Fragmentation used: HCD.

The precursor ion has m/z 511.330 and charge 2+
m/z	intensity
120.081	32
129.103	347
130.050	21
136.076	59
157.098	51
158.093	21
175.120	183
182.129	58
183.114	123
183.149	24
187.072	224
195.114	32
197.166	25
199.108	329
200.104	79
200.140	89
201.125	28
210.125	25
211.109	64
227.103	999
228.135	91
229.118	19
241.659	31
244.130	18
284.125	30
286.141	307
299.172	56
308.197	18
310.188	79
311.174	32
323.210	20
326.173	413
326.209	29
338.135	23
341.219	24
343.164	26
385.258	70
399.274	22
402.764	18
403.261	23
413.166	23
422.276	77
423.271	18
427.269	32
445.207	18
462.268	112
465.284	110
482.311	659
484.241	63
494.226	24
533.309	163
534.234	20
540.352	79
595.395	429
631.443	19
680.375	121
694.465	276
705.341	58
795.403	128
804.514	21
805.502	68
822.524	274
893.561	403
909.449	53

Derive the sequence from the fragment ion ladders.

Given a precursor m/z of 511.330 and a charge of 2+, the neutral mass equals 1020.645 Da.

Beginning at water plus a proton (19.018), read the y ions from the C-terminus:
y1 175.120: +156.102 = R
y3 385.258: +210.138 = a gap consistent with L/I + P
y4 482.311: +97.053 = P
y5 595.395: +113.084 = L/I
y6 694.465: +99.070 = V
y7 822.524: +128.059 = Q
y8 893.561: +71.037 = A
Difference between MH+ and the last y ion: 128.09 = K

b series from the N-terminal end, starting value H+ (1.007):
b2 200.140: +199.133 = a gap consistent with A + K
b4 427.269: +227.129 = a gap consistent with A + R, or L/I + N, or Q + V
b5 540.352: +113.083 = L/I

From these steps alone: KAQVLP(210.138 Da)R. L is written for L/I.

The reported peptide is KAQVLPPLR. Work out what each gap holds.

The gap of 210.138 is PL, calculated 210.137.
The peptide's calculated mass is 1020.644 Da.

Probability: 99%
Peak identities: 158.093 -> y(1)-NH3 | 175.120 -> y(1) | 182.129 -> b(2)-H2O | 183.114 -> b(2)-NH3 | 195.114 -> int(PP) | 200.104 -> int(AQ) | 200.140 -> b(2) | 228.135 -> int(QV) | 241.659 -> y(4)++ | 299.172 -> int(AQV) | 308.197 -> int(LPP) | 310.188 -> b(3)-H2O | 311.174 -> b(3)-NH3 | 341.219 -> int(QVL) | 385.258 -> y(3) | 399.274 -> a(4) | 427.269 -> b(4) | 465.284 -> y(4)-NH3 | 482.311 -> y(4) | 540.352 -> b(5) | 595.395 -> y(5) | 694.465 -> y(6) | 805.502 -> y(7)-NH3 | 822.524 -> y(7) | 893.561 -> y(8)